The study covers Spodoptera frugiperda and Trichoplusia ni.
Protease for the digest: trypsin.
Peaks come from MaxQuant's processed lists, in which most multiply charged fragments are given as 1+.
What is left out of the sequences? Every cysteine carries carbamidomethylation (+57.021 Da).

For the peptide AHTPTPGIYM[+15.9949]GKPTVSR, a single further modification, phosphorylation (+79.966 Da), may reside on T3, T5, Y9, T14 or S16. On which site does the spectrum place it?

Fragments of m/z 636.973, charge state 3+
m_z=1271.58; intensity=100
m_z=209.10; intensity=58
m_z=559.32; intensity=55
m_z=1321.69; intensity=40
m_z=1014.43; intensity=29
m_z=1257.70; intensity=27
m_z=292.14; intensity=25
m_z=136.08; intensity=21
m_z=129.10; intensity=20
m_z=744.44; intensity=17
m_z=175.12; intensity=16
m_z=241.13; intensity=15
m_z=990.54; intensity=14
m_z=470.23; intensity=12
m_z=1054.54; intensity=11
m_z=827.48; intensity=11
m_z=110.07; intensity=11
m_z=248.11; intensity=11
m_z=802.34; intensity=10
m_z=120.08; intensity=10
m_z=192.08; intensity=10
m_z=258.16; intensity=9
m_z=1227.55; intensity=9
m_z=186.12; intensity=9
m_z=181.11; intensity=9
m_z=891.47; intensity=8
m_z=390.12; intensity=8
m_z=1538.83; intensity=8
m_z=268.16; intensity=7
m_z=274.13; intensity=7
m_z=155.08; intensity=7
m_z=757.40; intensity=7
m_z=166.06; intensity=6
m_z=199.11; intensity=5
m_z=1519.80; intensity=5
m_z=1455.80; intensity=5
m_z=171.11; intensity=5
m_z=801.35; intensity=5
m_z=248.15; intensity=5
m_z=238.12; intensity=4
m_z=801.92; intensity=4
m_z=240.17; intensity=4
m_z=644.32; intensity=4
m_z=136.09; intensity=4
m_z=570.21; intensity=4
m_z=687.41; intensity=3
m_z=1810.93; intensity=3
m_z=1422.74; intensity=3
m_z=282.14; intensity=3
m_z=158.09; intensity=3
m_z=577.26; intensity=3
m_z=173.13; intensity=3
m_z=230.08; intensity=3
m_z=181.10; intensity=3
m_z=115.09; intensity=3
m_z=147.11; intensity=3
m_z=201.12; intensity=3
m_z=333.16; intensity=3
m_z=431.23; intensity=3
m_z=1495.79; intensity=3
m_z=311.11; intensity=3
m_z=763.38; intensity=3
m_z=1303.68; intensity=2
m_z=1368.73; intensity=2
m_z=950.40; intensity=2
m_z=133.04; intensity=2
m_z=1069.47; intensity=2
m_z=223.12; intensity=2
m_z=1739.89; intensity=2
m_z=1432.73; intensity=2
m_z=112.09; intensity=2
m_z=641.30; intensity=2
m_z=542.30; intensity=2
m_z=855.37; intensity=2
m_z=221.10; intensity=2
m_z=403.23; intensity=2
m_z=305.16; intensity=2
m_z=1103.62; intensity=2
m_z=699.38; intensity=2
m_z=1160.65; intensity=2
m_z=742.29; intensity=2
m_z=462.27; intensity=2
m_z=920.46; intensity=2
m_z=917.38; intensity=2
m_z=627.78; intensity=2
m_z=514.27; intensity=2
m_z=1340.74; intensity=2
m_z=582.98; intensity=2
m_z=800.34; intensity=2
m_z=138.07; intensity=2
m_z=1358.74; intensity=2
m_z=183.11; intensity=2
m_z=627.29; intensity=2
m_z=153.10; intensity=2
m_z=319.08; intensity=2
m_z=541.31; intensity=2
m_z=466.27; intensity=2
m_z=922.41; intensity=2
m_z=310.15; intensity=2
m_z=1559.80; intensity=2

T3 accounts for b(3) at 390.12, y(13) at 1422.74 and y(14) at 1519.80, which T5 cannot do. T3 fits b(3) at 390.12, y(9) at 1054.54 and y(12) at 1321.69; the alternative, Y9, fails to. With the modification on T3 there is a fit to y(5) at 559.32, y(7) at 744.44 and y(12) at 1321.69; with it on T14 there is not. Site: T3. Peptide: AHT[+79.9663]PTPGIYM[+15.9949]GKPTVSR.

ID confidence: secure, 99%
Peak assignments: 175.12 y(1), 462.27 y(4), 559.32 y(5), 687.41 y(6), 744.44 y(7), 891.47 y(8), 1054.54 y(9), 1321.69 y(12), 1422.74 y(13), 1519.80 y(14), 209.10 b(2), 390.12 b(3), 742.29 b(7), 855.37 b(8), 158.09 y(1)-NH3, 541.31 y(5)-H2O, 542.30 y(5)-NH3, 827.48 y(8)-CH4SO, 990.54 y(9)-CH4SO, 1103.62 y(10)-CH4SO, 1160.65 y(11)-CH4SO, 1257.70 y(12)-CH4SO, 1303.68 y(12)-H2O, 1358.74 y(13)-CH4SO, 1455.80 y(14)-CH4SO, 801.92 y(15)-H3PO4^2+, 1739.89 y(16)-H3PO4, 292.14 b(3)-H3PO4, 570.21 b(5)-H2O, 644.32 b(7)-H3PO4, 757.40 b(8)-H3PO4, 920.46 b(9)-H3PO4, 181.11 a(2), 155.08 int. PG, 171.11 int. GI, 173.13 int. TV-CO, 181.10 int. PT-H2O, 183.11 int. TV-H2O, 186.12 int. GK, 199.11 int. PT, 201.12 int. TV, 268.16 int. PGI, 311.11 int. YM[+15.9949], 319.08 int. HT[+79.9663], 333.16 int. M[+15.9949]GK, 431.23 int. PGIY, 466.27 int. PTPGI, 110.07 Imm-H, 112.09 Imm-R-NH3, 136.08 Imm-Y